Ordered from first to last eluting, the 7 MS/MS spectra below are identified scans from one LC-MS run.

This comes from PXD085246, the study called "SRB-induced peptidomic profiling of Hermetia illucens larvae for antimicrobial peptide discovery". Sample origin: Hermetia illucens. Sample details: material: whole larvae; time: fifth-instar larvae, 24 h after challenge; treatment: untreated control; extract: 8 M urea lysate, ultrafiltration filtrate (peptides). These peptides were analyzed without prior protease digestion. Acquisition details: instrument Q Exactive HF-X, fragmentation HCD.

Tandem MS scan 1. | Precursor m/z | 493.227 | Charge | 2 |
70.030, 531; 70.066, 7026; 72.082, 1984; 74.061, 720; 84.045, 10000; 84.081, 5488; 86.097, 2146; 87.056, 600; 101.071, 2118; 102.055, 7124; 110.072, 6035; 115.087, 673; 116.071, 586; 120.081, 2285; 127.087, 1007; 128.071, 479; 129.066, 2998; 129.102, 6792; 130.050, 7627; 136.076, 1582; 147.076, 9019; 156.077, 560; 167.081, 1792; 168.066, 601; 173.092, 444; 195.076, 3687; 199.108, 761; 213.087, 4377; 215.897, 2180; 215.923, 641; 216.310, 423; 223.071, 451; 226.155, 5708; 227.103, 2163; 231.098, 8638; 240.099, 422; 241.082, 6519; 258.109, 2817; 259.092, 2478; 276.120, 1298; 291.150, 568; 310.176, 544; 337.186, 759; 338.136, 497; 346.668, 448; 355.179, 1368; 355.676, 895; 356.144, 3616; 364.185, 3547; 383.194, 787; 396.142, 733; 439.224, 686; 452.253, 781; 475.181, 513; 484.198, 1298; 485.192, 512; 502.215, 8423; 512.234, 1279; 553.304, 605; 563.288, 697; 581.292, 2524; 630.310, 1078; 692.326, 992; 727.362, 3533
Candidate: EEPKPEEQ
Match confidence: 98%
PTMs: none; Formula: C41H64N10O18; Monoisotopic mass: 984.4400 Da; Measured neutral mass: 984.439 Da
Matched peaks: y1+ = 147.08, y2+ = 276.12, y4+ = 502.22, y5+ = 630.31, y6+ = 727.36, y6++ = 364.19, b2+ = 259.09, b3+ = 356.14, b5+ = 581.29, b5++ = 291.15, b6++ = 355.68, y1-H2O+ = 129.07, y1-NH3+ = 130.05, y2-H2O+ = 258.11, y4-NH3+ = 485.19, y6-H2O++ = 355.18, b2-H2O+ = 241.08, b3-H2O+ = 338.14, b5-H2O+ = 563.29, b6-H2O+ = 692.33, b6-H2O++ = 346.67, a1+ = 102.06, a2+ = 231.10, int EP-CO = 199.11, int PK = 226.16, int EP = 227.10, int EPKP = 452.25, P immonium = 70.07, E-H2O immonium = 84.05, K-NH3 immonium = 84.08, Q immonium = 101.07

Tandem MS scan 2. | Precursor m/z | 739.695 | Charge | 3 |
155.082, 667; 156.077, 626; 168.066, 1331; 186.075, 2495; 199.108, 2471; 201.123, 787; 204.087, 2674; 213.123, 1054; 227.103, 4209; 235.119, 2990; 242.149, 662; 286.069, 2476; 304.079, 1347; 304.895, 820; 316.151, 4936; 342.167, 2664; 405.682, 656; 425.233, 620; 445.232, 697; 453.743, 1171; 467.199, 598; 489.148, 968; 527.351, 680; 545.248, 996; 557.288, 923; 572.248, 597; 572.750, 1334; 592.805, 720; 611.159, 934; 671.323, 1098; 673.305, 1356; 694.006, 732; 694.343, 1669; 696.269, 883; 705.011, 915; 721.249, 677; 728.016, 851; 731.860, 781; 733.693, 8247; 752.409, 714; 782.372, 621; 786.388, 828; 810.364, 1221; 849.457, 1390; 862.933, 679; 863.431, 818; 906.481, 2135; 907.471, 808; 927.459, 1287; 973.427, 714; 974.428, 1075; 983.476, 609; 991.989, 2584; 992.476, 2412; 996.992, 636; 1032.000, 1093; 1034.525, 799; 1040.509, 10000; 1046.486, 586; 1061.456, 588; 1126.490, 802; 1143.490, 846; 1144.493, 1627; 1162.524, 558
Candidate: HPEEEREYIQGPGAAYKRS
Match confidence: 90%
PTMs: none; Formula: C96H145N29O32; Monoisotopic mass: 2216.0610 Da; Measured neutral mass: 2216.063 Da
Matched peaks: y7+ = 752.41, y8+ = 849.46, y8++ = 425.23, y9+ = 906.48, y9++ = 453.74, y10+ = 1034.53, y15++ = 862.93, y16++ = 927.46, y17++ = 991.99, y18++ = 1040.51, y18+++ = 694.01, b2+ = 235.12, y9-NH3++ = 445.23, y17-NH3++ = 983.48, y18-NH3++ = 1032.00, prec-H2O+++ = 733.69, y18+++ M+1 = 694.34, y15++ M+1 = 863.43

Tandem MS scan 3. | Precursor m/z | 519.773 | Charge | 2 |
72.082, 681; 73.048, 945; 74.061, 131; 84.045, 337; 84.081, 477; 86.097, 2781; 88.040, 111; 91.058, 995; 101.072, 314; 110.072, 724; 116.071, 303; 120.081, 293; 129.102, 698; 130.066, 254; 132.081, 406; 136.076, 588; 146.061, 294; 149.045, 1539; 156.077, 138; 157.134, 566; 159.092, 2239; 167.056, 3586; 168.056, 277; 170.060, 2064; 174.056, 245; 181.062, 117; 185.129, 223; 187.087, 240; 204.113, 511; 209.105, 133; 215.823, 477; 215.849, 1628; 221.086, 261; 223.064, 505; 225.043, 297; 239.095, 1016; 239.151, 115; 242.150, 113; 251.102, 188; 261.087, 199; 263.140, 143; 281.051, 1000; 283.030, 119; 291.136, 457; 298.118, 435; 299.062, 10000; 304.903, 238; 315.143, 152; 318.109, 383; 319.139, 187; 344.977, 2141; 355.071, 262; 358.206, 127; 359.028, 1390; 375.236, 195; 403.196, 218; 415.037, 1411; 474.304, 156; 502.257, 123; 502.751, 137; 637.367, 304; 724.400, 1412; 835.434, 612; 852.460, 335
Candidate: WQSYVRSL
Match confidence: 99%
PTMs: none; Formula: C48H71N13O13; Monoisotopic mass: 1037.5294 Da; Measured neutral mass: 1037.531 Da
Matched peaks: y3+ = 375.24, y4+ = 474.30, y5+ = 637.37, y6+ = 724.40, y7+ = 852.46, b2+ = 315.14, y3-NH3+ = 358.21, y7-NH3+ = 835.43, b2-NH3+ = 298.12, V immonium = 72.08, Q-NH3 immonium = 84.05, L/I immonium = 86.10, Q immonium = 101.07, Y immonium = 136.08, W immonium = 159.09

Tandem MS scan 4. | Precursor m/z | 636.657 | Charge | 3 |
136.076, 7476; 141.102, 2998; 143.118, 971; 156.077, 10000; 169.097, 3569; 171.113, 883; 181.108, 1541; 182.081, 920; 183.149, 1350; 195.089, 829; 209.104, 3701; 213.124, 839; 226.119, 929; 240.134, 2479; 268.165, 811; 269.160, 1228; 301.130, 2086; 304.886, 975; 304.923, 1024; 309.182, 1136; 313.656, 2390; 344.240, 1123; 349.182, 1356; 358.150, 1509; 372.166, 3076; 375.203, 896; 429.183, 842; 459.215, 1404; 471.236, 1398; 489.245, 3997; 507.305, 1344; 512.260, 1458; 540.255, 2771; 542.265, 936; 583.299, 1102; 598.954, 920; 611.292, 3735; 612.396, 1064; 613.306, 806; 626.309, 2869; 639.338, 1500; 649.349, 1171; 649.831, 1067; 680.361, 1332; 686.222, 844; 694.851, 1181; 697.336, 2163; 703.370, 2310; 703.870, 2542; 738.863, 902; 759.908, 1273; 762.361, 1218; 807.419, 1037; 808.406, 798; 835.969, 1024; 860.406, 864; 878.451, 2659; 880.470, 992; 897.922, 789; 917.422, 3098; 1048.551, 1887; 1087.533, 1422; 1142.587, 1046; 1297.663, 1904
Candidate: APAYHAPLGIGYAHGYLH
Match confidence: 99%
PTMs: none; Formula: C91H126N24O22; Monoisotopic mass: 1906.9479 Da; Measured neutral mass: 1906.949 Da
Matched peaks: y1+ = 156.08, y2+ = 269.16, y4+ = 489.25, y5+ = 626.31, y5++ = 313.66, y6+ = 697.34, y7+ = 860.41, y8+ = 917.42, y8++ = 459.22, y10+ = 1087.53, y12+ = 1297.66, b2+ = 169.10, b3+ = 240.13, b5+ = 540.26, b6+ = 611.29, b9+ = 878.45, b11+ = 1048.55, b15++ = 738.86, y4-H2O+ = 471.24, a2+ = 141.10, a5+ = 512.26, a6+ = 583.30, int LG-CO = 143.12, int LG = 171.11, int HA-CO = 181.11, int HG = 195.09, int HA = 209.10, int PLG = 268.17, int YH = 301.13, int HGY = 358.15, int AYH = 372.17, Y immonium = 136.08

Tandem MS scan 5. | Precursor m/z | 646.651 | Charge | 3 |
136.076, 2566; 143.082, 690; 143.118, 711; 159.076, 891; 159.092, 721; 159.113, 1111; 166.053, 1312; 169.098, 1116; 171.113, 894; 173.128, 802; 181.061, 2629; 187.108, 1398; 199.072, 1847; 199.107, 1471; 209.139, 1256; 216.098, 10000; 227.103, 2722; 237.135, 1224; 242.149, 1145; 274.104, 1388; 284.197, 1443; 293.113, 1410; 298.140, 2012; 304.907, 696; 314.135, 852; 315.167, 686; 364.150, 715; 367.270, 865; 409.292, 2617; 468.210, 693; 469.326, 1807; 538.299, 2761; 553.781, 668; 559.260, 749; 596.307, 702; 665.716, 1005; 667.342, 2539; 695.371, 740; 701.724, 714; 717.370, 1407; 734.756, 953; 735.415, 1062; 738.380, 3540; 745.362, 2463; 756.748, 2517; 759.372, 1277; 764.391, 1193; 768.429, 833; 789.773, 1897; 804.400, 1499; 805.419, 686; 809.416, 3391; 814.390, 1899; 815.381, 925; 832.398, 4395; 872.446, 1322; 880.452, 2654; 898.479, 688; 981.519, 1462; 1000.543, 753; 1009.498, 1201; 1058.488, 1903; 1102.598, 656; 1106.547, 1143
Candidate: (pyro)-QRQYSVSPEAAAEIRSY
Match confidence: 99%
PTMs: cyclisation to pyroglutamate on the N-terminus; Formula: C84H128N24O29; Monoisotopic mass: 1936.9279 Da; Measured neutral mass: 1936.931 Da
Matched peaks: y4+ = 538.30, y5+ = 667.34, y6+ = 738.38, y7+ = 809.42, y8+ = 880.45, y9+ = 1009.50, y10+ = 1106.55, y10++ = 553.78, b4+ = 559.26, b6+ = 745.36, b7+ = 832.40, b9+ = 1058.49, b7-H2O+ = 814.39, a6+ = 717.37, a7+ = 804.40, int PEA = 298.14, int SPE = 314.14, Y immonium = 136.08

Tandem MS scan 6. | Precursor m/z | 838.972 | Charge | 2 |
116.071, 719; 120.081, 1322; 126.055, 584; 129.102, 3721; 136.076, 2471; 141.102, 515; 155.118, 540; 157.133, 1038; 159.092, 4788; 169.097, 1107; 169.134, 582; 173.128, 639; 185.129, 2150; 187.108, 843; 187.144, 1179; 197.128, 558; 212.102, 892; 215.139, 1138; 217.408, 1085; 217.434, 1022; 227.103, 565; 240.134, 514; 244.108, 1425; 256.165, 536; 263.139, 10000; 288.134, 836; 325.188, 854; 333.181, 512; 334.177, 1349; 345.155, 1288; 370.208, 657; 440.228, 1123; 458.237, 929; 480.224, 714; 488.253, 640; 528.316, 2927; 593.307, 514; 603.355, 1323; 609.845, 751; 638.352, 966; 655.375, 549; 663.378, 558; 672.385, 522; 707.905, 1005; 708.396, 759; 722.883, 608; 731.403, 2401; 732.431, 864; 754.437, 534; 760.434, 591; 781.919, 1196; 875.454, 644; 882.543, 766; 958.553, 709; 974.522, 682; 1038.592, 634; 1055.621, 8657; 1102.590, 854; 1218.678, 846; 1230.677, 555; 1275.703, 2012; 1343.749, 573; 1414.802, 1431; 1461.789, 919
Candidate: LAANYKVDVQKLAPF
Match confidence: 99%
PTMs: none; Formula: C79H125N19O21; Monoisotopic mass: 1675.9297 Da; Measured neutral mass: 1675.929 Da
Matched peaks: y2+ = 263.14, y3+ = 334.18, b2+ = 185.13, b3+ = 256.17, b4+ = 370.21, b7+ = 760.43, b8+ = 875.45, b9+ = 974.52, b10+ = 1102.59, b11+ = 1230.68, b12+ = 1343.75, b12++ = 672.39, b13+ = 1414.80, b13++ = 707.91, b12-H2O++ = 663.38, a2+ = 157.13, F immonium = 120.08, Y immonium = 136.08

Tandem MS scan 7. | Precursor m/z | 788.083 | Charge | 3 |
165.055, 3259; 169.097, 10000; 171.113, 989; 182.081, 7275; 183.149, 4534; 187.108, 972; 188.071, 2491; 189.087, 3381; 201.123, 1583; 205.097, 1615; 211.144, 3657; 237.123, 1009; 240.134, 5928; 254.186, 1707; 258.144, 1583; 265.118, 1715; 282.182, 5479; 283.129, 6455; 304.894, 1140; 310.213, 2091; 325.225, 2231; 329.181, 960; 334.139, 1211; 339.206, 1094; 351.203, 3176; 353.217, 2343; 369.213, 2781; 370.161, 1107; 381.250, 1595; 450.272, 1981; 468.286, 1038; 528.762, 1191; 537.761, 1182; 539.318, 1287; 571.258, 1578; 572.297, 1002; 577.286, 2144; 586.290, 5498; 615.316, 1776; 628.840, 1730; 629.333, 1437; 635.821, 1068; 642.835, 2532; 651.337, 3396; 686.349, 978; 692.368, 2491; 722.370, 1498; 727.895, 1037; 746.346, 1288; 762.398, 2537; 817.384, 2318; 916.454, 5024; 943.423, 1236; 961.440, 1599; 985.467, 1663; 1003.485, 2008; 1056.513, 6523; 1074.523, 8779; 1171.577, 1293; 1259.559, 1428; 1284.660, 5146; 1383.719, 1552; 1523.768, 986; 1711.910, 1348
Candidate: ISSYSAHAVSAPIVASVAPAISTY
Match confidence: 99%
PTMs: none; Formula: C107H168N26O34; Monoisotopic mass: 2361.2216 Da; Measured neutral mass: 2361.227 Da
Matched peaks: y1+ = 182.08, y2+ = 283.13, y3+ = 370.16, y6+ = 651.34, y7+ = 722.37, b2+ = 201.12, b7+ = 746.35, b8+ = 817.38, b9+ = 916.45, b10+ = 1003.49, b11+ = 1074.52, b11++ = 537.76, b12+ = 1171.58, b12++ = 586.29, b13+ = 1284.66, b13++ = 642.84, b14+ = 1383.72, b14++ = 692.37, b18+ = 1711.91, y2-H2O+ = 265.12, b10-H2O+ = 985.47, b11-H2O+ = 1056.51, b11-H2O++ = 528.76, b12-H2O++ = 577.29, b16-H2O++ = 762.40, int AP = 169.10, int AV = 171.11, int PI-CO = 183.15, int VS = 187.11, int ST = 189.09, int PI = 211.14, int APA = 240.13, int AVS = 258.14, int API = 282.18, int PIV = 310.21, int AVSA = 329.18, int APAI = 353.22, int SAPI = 369.21, int APIV = 381.25